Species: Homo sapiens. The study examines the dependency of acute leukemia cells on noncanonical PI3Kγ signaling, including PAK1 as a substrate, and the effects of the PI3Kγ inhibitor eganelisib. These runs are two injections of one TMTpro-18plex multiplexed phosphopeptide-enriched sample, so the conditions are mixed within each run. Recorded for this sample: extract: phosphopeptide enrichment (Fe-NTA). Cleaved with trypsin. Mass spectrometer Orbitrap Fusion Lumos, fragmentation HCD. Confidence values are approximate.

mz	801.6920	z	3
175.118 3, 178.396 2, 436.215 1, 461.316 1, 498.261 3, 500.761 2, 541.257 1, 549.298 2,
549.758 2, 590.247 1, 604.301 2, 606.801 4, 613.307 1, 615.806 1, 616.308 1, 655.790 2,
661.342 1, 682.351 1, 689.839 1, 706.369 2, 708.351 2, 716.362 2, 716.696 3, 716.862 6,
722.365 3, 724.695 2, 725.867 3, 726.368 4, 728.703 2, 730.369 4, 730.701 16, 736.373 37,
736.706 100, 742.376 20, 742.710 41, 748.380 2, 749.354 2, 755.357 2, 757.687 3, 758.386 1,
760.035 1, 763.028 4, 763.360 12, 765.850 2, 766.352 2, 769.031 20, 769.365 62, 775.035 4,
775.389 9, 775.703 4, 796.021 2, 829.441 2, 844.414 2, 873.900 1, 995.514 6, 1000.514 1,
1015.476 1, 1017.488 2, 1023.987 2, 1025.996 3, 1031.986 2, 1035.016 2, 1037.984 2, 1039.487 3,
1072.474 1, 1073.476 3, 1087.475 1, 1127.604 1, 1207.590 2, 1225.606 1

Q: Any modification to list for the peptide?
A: Yes. The peptide carries the following: a TMTpro tag on the N-terminus, carbamidomethylation on C3, phosphorylation on S6 and phosphorylation on S10.

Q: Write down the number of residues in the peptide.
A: A total of 17 residues.

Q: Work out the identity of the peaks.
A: y1 175.118, y4 436.215, y5 549.298, y7 775.389, y11²⁺ 655.790, b1 461.316, b4 829.441, y8-H3PO4 844.414, y9-H3PO4 1000.514, y9-H3PO4²⁺ 500.761, y11-H3PO4²⁺ 606.801, b6-H3PO4 995.514, b6-H3PO4²⁺ 498.261, b8-H3PO4 1207.590, b8-H3PO4²⁺ 604.301, b9-H3PO4²⁺ 682.351, b10-H3PO4²⁺ 765.850, p-H3PO4³⁺ 769.031, p-NH3³⁺ 796.021, b10-H3PO4²⁺+i 766.352

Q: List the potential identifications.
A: [TMTpro]-RHC[Carbamidomethyl]APS[Phospho]PDRS[Phospho]PELSSSR
Reliability: secure, 99%